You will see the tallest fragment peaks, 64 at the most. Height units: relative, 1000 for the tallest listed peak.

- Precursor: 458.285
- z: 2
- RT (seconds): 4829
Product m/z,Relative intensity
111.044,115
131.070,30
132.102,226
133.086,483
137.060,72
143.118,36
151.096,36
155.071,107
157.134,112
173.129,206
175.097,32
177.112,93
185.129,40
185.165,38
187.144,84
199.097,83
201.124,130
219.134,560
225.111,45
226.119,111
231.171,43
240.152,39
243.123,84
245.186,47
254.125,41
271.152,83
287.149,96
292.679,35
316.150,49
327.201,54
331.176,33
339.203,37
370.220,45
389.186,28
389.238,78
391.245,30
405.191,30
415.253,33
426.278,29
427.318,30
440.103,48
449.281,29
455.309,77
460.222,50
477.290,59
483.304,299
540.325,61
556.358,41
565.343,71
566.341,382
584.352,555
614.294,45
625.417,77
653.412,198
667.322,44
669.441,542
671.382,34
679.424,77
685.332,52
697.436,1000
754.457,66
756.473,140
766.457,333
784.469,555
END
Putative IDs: {"NRVITLSL": "99%"}
Mods: none; Chemical formula: C40H74N12O12; Calculated mass: 914.5549 Da; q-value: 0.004; From protein: Copine-2 (CPNE2, Q96FN4); Residues: 154-161
Ions assigned: 697.436 (b6); 219.134 (y2); 584.352 (b5); 784.469 (b7); 669.441 (a6); 566.341 (b5-H2O); 766.457 (b7-H2O); 483.304 (b4); 132.102 (y1); 756.473 (a7); 201.124 (y2-H2O); 271.152 (b2); 455.309 (a4); 679.424 (b6-H2O); 370.220 (b3); 556.358 (a5); 254.125 (b2-NH3); 292.679 (b5 2+); 415.253 (y4-H2O); 449.281 (precursor-H2O 2+)

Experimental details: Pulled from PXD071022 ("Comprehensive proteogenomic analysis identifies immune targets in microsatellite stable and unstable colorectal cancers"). This sample is of Homo sapiens origin. The samples were not digested with a protease. The measurements were made on Orbitrap Ascend.